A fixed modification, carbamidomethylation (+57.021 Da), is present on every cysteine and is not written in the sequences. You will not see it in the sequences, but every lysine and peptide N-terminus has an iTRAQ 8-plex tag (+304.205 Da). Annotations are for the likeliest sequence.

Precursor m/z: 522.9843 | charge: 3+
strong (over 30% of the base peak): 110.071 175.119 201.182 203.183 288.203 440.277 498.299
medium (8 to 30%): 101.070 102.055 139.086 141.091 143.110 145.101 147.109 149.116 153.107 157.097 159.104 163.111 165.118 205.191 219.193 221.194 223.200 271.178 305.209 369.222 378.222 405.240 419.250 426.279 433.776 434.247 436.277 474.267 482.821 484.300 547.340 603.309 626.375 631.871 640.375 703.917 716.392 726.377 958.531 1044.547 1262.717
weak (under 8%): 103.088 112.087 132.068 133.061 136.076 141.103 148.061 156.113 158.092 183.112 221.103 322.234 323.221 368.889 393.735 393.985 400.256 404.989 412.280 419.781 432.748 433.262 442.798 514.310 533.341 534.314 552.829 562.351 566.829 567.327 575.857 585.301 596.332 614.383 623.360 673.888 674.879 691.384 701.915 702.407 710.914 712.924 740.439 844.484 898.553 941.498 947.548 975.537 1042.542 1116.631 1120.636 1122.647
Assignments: {"y1+ +R": 175.119, "y2+ +I": 288.203, "y4+ +GE": 474.267, "y5+ +E": 603.309, "y6+ +L": 716.392, "b1+ +N": 419.250, "b2++ +K": 426.279, "b3++ +L": 482.821, "b4++ +E": 547.340, "b5++ +G": 575.857, "b6++ +E": 640.375, "y1-NH3+": 158.092, "y2-NH3+": 271.178, "y5-H2O+": 585.301, "b6-NH3+": 1262.717, "b6-NH3++": 631.871, "immonium E": 102.055, "immonium R-NH3": 112.087}
Sequence: NKLEGEIR
ID confidence: high, 99%
Monoisotopic mass: 1565.9351 Da
Precursor error: -2.5 ppm
Intensity explained: 24%
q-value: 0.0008

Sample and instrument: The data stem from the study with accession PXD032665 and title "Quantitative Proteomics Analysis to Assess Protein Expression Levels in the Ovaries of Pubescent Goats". Sample from Capra hircus. Recorded for this sample: strain: Anhui white goat; material: ovary; itraq mix: prepubertal and pubertal ovaries. The protease used was trypsin. Spectra were acquired on Q Exactive HF.